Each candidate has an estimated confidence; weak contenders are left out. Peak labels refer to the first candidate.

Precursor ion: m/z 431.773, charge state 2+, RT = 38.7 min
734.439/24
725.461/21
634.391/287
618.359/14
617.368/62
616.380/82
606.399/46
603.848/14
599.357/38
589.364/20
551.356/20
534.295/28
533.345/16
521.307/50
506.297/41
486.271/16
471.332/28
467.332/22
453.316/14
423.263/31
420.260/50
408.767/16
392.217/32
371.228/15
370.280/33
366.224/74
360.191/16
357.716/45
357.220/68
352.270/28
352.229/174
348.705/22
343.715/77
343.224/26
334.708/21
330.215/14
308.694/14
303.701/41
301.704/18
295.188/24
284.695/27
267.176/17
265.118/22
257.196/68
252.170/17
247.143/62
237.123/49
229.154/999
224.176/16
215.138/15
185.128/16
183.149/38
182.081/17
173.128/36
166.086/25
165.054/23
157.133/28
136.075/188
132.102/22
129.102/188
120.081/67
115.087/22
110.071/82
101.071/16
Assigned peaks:
* 132.10 = y1
* 136.08 = immonium Y
* 215.14 = internal-IT
* 229.15 = y2
* 237.12 = internal-TY-CO
* 257.20 = b2
* 265.12 = internal-TY
* 308.69 = b5-H2O^2
* 352.27 = b3-H2O
* 357.22 = b6-H2O^2
* 357.72 = b6-NH3^2
* 366.22 = b6^2
* 370.28 = b3
* 392.22 = y3
* 423.26 = precursor-NH3^2
* 453.32 = b4-H2O
* 471.33 = b4
* 506.30 = internal-KITY
* 606.40 = a5
* 616.38 = b5-H2O
* 617.37 = b5-NH3
* 634.39 = b5
* 734.44 = y6
Ranked matches:
1. KKITYPL: 0.99
Chemical formula: C42H71N9O10 | Matched intensity: 61% | Backbone bonds with an ion: 6 of 6 | Source protein: MICOS complex subunit MIC27 (APOOL, Q6UXV4) | Protein positions: 136-142 | Species: Homo sapiens

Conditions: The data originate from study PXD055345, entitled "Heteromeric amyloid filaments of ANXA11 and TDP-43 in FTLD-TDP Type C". The sample under study is from Homo sapiens. Conditions of this sample: material: prefrontal cortex, sarkosyl-insoluble filament extract; clinical group: FTLD-TDP type C; extract: sarkosyl-insoluble, chymotrypsin digest; fraction: 4. Proteins were cut into peptides with chymotrypsin. Measured on Q Exactive Plus (HCD).